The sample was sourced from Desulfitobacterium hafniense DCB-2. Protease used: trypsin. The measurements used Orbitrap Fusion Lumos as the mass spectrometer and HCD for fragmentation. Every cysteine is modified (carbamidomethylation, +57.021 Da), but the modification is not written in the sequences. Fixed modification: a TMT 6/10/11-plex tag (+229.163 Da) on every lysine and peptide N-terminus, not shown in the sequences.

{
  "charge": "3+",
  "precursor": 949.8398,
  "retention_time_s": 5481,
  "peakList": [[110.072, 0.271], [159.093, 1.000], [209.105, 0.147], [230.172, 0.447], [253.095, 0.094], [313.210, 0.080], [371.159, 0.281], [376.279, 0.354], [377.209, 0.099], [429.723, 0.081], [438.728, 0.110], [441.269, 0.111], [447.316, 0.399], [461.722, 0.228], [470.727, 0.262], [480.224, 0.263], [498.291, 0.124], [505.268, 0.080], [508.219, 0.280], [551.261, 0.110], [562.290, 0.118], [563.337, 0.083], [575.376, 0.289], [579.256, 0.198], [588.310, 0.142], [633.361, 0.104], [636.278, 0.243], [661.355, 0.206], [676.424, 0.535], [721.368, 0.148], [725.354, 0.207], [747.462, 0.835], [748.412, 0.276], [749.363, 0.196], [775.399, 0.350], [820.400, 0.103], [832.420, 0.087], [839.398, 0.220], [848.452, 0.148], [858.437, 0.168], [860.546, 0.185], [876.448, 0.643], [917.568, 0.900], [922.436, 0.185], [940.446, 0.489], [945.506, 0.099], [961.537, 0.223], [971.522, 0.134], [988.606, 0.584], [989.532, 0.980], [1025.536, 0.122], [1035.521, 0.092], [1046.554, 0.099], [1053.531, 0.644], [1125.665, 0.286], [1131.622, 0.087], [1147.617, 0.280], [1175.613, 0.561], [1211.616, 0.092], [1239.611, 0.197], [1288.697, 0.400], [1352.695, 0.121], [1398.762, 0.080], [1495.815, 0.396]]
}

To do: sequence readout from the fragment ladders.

For the precursor at m/z 949.8398 in charge state 3+, the neutral mass is 2846.498 Da.

y ions read from the C-terminal end; the starting point is water plus a proton (19.018):
y1 376.279: +357.261 = K(+229.16)
y2 447.316: +71.037 = A
y3 575.376: +128.060 = Q
y4 676.424: +101.048 = T
y5 747.462: +71.038 = A
y6 860.546: +113.084 = L/I
y7 917.568: +57.022 = G
y8 988.606: +71.038 = A
y9 1125.665: +137.059 = H
y? 1398.762: +273.097 = a gap, perhaps C(+57.02) + L/I, or S + W
y? 1495.815: +97.053 = P
From the last y ion up to MH+: 1351.69 = an unread stretch

b ladder, read from the N-terminal end, beginning with a proton (1.007):
b1 377.209: +376.202 = M(+15.99) with the terminal +229.16
b2 505.268: +128.059 = Q
b3 562.290: +57.022 = G
b4 725.354: +163.064 = Y
b5 839.398: +114.044 = N
b6 940.446: +101.048 = T
b7 1053.531: +113.085 = L/I
b8 1239.611: +186.080 = W
b9 1352.695: +113.084 = L/I

These singly charged ions give only part of the sequence: M(+15.99)QGYNTLWLP[273.097 Da]HAGLATQAK. I and L are not distinguished.

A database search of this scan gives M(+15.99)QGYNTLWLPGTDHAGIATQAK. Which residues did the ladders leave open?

273.097 Da is GTD, whose residues add up to 273.096.
Peptide mass: 2846.479 Da (calculated).

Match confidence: confident, 99%
Fragment assignments: [(376.279, "y1"), (447.316, "y2"), (575.376, "y3"), (676.424, "y4"), (747.462, "y5"), (860.546, "y6"), (917.568, "y7"), (988.606, "y8"), (1125.665, "y9"), (563.337, "y9^2+"), (1398.762, "y12"), (1495.815, "y13"), (748.412, "y13^2+"), (377.209, "b1"), (505.268, "b2"), (562.290, "b3"), (725.354, "b4"), (839.398, "b5"), (940.446, "b6"), (1053.531, "b7"), (1239.611, "b8"), (1352.695, "b9"), (441.269, "b2-64"), (498.291, "b3-64"), (661.355, "b4-64"), (775.399, "b5-64"), (876.448, "b6-64"), (922.436, "b6-18"), (989.532, "b7-64"), (1035.521, "b7-18"), (1175.613, "b8-64"), (1288.697, "b9-64"), (1025.536, "a7"), (1211.616, "a8"), (209.105, "int. HA"), (253.095, "int. DH"), (371.159, "int. PGTD"), (508.219, "int. PGTDH"), (579.256, "int. PGTDHA"), (110.072, "Imm-H"), (159.093, "Imm-W"), (230.172, "intact tag")]